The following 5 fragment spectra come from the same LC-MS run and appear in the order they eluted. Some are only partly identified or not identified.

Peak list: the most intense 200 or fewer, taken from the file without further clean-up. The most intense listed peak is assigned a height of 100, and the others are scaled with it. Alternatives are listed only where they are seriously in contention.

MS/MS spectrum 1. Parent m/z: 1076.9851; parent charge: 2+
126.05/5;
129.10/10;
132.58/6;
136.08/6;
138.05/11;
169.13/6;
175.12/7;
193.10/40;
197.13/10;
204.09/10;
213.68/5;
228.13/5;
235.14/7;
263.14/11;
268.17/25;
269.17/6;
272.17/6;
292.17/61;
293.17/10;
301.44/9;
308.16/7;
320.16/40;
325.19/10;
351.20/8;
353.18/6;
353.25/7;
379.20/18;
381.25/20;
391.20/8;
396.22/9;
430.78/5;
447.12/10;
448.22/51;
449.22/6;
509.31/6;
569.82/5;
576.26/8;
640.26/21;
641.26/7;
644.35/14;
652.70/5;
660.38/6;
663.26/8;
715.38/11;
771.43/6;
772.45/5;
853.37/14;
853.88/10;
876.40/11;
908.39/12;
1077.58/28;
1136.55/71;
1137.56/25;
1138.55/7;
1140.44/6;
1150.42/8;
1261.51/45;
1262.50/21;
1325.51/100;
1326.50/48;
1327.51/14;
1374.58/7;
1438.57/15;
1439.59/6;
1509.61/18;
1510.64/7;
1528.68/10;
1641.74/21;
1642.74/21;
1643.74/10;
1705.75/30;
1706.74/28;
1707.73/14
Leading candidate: (cam)-YVQPVALPNGC(cam)AADGTM(ox)C(cam)R, probability 40%; alternatively anything else, probability 60%
Matched peaks:
| m/z | ion |
|---|---|
| 136.08 | Y immonium |
| 169.13 | int(PV-CO) |
| 175.12 | y1 |
| 193.10 | a1 |
| 197.13 | int(PV) |
| 228.13 | int(VQ) |
| 268.17 | int(PVA) |
| 269.17 | int(PVA) isotope |
| 292.17 | a2 |
| 293.17 | a2 isotope |
| 320.16 | b2 |
| 325.19 | int(VQP) |
| 381.25 | int(PVAL) |
| 396.22 | int(QPVA) |
| 448.22 | b3 |
| 449.22 | b3 isotope |
| 576.26 | y5-CH4SO |
| 640.26 | y5 |
| 641.26 | y5 isotope |
| 644.35 | b5 |
| 663.26 | y12++ |
| 715.38 | b6 |
| 853.37 | y16++ |
| 853.88 | y16++ isotope |
| 908.39 | y17-H2O++ |
| 1261.51 | y12-CH4SO |
| 1325.51 | y12 |
| 1326.50 | y12 isotope |
| 1327.51 | y12 2nd isotope |
| 1438.57 | y13 |
| 1509.61 | y14 |
| 1705.75 | y16 |

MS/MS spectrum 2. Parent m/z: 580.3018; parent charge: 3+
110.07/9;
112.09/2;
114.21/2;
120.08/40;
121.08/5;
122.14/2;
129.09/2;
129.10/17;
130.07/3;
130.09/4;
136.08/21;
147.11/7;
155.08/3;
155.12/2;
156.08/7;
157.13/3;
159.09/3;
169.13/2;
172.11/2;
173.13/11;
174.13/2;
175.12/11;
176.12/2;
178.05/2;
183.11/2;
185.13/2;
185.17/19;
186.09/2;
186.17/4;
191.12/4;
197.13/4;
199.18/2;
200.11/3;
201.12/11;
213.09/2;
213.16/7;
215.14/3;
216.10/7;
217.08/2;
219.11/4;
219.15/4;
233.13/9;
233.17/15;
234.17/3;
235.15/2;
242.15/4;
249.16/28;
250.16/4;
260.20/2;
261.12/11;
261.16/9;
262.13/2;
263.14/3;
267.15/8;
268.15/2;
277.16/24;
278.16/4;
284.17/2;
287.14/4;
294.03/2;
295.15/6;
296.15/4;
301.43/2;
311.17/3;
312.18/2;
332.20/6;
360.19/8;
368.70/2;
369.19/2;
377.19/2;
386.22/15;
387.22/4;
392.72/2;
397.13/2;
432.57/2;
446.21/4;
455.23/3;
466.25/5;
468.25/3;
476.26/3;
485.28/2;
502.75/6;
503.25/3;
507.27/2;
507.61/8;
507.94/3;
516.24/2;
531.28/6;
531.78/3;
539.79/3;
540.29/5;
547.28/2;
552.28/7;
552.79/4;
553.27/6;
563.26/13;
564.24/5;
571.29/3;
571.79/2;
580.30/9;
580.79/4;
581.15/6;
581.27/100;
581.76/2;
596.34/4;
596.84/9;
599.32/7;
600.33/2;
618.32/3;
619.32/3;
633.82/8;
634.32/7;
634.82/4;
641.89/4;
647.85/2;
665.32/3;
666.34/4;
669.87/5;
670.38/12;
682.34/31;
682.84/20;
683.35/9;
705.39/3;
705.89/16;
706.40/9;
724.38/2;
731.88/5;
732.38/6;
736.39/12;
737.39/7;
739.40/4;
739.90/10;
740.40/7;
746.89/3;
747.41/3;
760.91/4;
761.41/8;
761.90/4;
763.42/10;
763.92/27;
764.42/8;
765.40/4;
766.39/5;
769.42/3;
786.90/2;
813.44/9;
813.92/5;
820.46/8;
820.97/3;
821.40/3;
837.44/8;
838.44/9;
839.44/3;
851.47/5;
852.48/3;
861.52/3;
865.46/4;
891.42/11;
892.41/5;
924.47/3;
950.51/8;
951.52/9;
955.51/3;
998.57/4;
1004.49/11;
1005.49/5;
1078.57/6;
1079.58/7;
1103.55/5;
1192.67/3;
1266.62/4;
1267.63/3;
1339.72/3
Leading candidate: IYVPYVIANH(cam)YSSR, probability 70%; alternatively anything else, probability 30%
Matched peaks:
| m/z | ion |
|---|---|
| 110.07 | H immonium |
| 112.09 | R-NH3 immonium |
| 136.08 | Y immonium |
| 175.12 | y1 |
| 176.12 | y1 isotope |
| 249.16 | a2 |
| 250.16 | a2 isotope |
| 277.16 | b2 |
| 278.16 | b2 isotope |
| 360.19 | int(YVP) |
| 446.21 | y7++ |
| 455.23 | y11+++ |
| 502.75 | y8++ |
| 503.25 | y8++ isotope |
| 552.28 | y9++ |
| 552.79 | y9++ isotope |
| 633.82 | y10++ |
| 634.32 | y10++ isotope |
| 634.82 | y10++ 2nd isotope |
| 682.34 | y11++ |
| 682.84 | y11++ isotope |
| 683.35 | y11++ 2nd isotope |
| 731.88 | y12++ |
| 732.38 | y12++ isotope |
| 891.42 | y7 |
| 1004.49 | y8 |
| 1005.49 | y8 isotope |
| 1103.55 | y9 |
| 1266.62 | y10 |
| 1267.63 | y10 isotope |

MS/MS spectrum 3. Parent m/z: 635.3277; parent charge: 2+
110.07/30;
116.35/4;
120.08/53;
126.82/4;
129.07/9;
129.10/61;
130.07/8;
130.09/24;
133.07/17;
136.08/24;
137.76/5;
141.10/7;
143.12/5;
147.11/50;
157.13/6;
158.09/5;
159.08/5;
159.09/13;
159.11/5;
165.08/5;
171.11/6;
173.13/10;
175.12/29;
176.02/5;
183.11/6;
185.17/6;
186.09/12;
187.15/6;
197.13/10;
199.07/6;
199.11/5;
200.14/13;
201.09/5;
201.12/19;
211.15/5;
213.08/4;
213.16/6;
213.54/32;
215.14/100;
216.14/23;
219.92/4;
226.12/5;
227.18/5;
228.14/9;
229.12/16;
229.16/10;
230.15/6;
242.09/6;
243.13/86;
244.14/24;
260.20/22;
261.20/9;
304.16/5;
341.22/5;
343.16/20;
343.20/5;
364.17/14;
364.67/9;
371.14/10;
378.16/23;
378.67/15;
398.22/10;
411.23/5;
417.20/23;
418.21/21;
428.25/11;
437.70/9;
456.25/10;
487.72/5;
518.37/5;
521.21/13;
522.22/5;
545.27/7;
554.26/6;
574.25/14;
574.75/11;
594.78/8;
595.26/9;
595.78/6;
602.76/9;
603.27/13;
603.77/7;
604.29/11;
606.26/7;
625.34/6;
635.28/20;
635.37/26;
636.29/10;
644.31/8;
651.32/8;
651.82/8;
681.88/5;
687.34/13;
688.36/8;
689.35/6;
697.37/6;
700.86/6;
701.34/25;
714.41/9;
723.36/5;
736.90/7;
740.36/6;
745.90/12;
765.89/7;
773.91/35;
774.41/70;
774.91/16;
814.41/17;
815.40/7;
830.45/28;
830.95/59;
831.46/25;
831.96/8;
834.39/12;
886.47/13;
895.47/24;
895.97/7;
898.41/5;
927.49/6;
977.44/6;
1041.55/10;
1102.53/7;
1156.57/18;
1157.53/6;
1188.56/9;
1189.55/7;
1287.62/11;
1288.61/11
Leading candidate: IDNLIFHPTEA, probability 95%
Molecular formula: C58H88N14O18 | Bond coverage: 7 of 10 | Protein: Acyl-CoA dehydrogenase family member 11 (acad11, Q7ZVN9)
Matched peaks:
| m/z | ion |
|---|---|
| 110.07 | H immonium |
| 120.08 | F immonium |
| 201.09 | y2-H2O |
| 201.12 | a2 |
| 229.12 | b2 |
| 343.16 | b3 |
| 417.20 | y4 |
| 428.25 | a4 |
| 456.25 | b4 |
| 554.26 | y5 |
| 701.34 | y6 |
| 814.41 | y7 |
| 927.49 | y8 |
| 1041.55 | y9 |
| 1156.57 | y10 |

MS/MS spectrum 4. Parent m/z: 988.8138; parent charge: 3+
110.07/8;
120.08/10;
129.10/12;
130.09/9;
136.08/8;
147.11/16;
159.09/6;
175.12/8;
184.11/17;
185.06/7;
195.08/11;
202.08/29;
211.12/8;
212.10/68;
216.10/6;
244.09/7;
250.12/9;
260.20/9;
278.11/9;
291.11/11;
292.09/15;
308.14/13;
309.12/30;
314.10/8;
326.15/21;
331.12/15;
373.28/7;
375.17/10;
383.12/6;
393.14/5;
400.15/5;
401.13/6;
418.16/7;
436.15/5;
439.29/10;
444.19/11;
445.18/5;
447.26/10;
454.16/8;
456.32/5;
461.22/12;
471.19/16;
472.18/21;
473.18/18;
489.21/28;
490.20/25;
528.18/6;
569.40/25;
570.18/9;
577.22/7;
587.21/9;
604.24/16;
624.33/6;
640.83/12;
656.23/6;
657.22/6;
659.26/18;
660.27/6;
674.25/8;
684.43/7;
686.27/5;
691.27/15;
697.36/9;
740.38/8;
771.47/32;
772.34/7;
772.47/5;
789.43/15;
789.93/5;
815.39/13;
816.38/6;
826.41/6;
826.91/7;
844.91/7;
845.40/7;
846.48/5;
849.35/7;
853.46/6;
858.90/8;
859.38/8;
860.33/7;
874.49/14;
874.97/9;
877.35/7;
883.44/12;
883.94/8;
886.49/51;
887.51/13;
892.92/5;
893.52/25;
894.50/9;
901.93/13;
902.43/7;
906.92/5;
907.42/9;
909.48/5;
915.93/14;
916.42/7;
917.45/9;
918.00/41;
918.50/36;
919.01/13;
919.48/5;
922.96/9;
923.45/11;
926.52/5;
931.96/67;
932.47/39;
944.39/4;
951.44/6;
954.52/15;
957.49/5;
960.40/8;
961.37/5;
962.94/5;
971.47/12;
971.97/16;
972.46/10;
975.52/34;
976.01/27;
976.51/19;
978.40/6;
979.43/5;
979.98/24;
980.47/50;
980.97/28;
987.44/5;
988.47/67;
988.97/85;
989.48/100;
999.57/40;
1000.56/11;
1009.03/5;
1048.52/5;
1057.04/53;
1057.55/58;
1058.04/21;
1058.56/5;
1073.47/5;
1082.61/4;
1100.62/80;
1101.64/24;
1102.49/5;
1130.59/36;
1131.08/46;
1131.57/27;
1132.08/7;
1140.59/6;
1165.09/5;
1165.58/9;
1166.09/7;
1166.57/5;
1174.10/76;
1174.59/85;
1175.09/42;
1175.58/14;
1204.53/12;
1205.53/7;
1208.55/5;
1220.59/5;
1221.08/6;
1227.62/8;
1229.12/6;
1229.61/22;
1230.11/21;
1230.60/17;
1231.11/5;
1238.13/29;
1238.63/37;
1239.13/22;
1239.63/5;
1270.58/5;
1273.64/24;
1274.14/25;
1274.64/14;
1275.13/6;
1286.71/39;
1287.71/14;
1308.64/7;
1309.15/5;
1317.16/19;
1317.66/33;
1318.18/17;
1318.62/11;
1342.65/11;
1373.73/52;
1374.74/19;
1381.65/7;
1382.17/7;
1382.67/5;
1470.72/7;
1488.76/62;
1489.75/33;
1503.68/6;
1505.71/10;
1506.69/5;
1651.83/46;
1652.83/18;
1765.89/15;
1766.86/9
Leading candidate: SNESAQSFYDSGLALINTGDLRPSHQR picked at isotope +1, probability 99%
Molecular formula: C125H195N39O45 | Bond coverage: 16 of 26 | Protein: Protein-glucosylgalactosylhydroxylysine glucosidase (pgghg, A0JMP0)
Matched peaks:
| m/z | ion |
|---|---|
| 110.07 | H immonium |
| 120.08 | F immonium |
| 136.08 | Y immonium |
| 175.12 | y1 |
| 185.06 | b2-NH3 |
| 202.08 | b2 |
| 314.10 | b3-NH3 |
| 331.12 | b3 |
| 400.15 | b4-H2O |
| 401.13 | b4-NH3 |
| 418.16 | b4 |
| 447.26 | y7++ |
| 471.19 | b5-H2O |
| 624.33 | y5 |
| 640.83 | y11++ |
| 686.27 | b7-H2O |
| 697.36 | y12++ |
| 789.43 | y14++ |
| 789.93 | y14++ isotope |
| 874.49 | y16++ |
| 909.48 | y17-NH3++ |
| 918.00 | y17++ |
| 918.50 | y17++ isotope |
| 919.01 | y17++ 2nd isotope |
| 975.52 | y18++ |
| 976.01 | y18++ isotope |
| 976.51 | y18++ 2nd isotope |
| 1048.52 | y9-NH3 |
| 1057.04 | y19++ |
| 1057.55 | y19++ isotope |
| 1058.04 | y19++ 2nd isotope |
| 1130.59 | y20++ |
| 1131.08 | y20++ isotope |
| 1131.57 | y20++ 2nd isotope |
| 1132.08 | y20++ 3rd isotope |
| 1165.09 | y21-H2O++ |
| 1165.58 | y21-NH3++ |
| 1166.09 | y21-NH3++ isotope |
| 1174.10 | y21++ |
| 1229.12 | y22-H2O++ |
| 1229.61 | y22-NH3++ |
| 1230.11 | y22-NH3++ isotope |
| 1238.13 | y22++ |
| 1238.63 | y22++ isotope |
| 1239.13 | y22++ 2nd isotope |
| 1239.63 | y22++ 3rd isotope |
| 1273.64 | y23++ |
| 1274.14 | y23++ isotope |
| 1274.64 | y23++ 2nd isotope |
| 1275.13 | y23++ 3rd isotope |
| 1308.64 | y24-NH3++ |
| 1317.16 | y24++ |
| 1317.66 | y24++ isotope |

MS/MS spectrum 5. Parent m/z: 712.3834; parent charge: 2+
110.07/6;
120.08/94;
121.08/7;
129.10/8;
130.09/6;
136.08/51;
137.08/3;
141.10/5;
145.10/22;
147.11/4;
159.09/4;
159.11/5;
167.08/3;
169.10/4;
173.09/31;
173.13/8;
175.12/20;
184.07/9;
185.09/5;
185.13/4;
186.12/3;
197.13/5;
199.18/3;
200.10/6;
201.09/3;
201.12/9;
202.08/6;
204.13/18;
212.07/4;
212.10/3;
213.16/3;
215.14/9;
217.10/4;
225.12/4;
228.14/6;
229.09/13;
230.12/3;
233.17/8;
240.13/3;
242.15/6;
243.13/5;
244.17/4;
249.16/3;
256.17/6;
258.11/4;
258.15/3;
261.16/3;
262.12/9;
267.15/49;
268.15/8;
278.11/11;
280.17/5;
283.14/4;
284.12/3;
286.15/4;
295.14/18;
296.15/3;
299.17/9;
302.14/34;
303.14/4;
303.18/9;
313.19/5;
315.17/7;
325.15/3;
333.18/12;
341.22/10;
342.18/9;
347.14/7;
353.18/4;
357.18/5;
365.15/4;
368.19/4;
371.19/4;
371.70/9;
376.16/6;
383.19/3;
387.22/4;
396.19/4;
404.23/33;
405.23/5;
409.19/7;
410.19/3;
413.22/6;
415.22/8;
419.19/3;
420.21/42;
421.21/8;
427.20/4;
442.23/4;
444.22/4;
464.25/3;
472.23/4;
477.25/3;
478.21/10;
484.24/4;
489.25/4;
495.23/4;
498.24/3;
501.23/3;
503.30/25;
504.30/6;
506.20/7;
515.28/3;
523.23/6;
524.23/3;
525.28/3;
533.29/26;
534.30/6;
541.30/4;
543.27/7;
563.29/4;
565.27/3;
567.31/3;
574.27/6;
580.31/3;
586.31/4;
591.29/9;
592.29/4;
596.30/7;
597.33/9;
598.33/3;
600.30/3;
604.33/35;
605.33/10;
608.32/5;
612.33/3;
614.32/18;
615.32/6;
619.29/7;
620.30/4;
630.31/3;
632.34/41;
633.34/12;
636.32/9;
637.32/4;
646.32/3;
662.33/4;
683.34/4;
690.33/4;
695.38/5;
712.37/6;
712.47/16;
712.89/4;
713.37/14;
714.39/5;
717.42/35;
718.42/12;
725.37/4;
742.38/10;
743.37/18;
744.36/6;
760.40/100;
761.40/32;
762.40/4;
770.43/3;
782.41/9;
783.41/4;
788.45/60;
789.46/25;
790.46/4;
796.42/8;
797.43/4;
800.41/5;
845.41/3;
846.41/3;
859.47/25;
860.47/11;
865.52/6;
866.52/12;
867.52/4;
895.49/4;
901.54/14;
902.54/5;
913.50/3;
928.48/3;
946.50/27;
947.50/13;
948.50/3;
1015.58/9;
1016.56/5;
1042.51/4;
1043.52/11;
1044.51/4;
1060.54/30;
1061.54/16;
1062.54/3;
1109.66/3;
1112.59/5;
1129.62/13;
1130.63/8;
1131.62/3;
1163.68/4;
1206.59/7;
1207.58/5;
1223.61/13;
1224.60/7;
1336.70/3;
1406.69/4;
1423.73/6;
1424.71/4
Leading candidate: FFNNLALALSE(cam)K, probability 75%; alternatively anything else, probability 25%
Matched peaks:
| m/z | ion |
|---|---|
| 120.08 | F immonium |
| 121.08 | F immonium isotope |
| 129.10 | y1-H2O |
| 130.09 | y1-NH3 |
| 147.11 | y1 |
| 256.17 | int(ALA) |
| 267.15 | a2 |
| 268.15 | a2 isotope |
| 295.14 | b2 |
| 296.15 | b2 isotope |
| 299.17 | int(NLA) |
| 315.17 | y2-H2O |
| 333.18 | y2 |
| 342.18 | int(NNL) |
| 409.19 | b3 |
| 410.19 | b3 isotope |
| 413.22 | int(NNLA) |
| 420.21 | y3 |
| 421.21 | y3 isotope |
| 489.25 | int(FNNL) |
| 495.23 | a4 |
| 506.20 | b4-NH3 |
| 515.28 | y4-H2O |
| 523.23 | b4 |
| 524.23 | b4 isotope |
| 533.29 | y4 |
| 534.30 | y4 isotope |
| 586.31 | y5-H2O |
| 604.33 | y5 |
| 605.33 | y5 isotope |
| 608.32 | a5 |
| 619.29 | b5-NH3 |
| 620.30 | b5-NH3 isotope |
| 636.32 | b5 |
| 637.32 | b5 isotope |
| 690.33 | b6-NH3 |
| 717.42 | y6 |
| 718.42 | y6 isotope |
| 788.45 | y7 |
| 789.46 | y7 isotope |
| 790.46 | y7 2nd isotope |
| 901.54 | y8 |
| 902.54 | y8 isotope |
| 1015.58 | y9 |
| 1112.59 | y10-NH3 |
| 1129.62 | y10 |
| 1130.63 | y10 isotope |

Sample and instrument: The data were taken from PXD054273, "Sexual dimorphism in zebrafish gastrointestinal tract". Sample source (organism): Danio rerio. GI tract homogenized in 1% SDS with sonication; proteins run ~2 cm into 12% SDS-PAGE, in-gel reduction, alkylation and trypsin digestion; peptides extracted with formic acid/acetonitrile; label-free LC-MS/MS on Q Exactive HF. Sample details: material: gastrointestinal tract. Protein digestion was performed with trypsin. For these measurements the instrument was Q Exactive HF and fragmentation was done by HCD.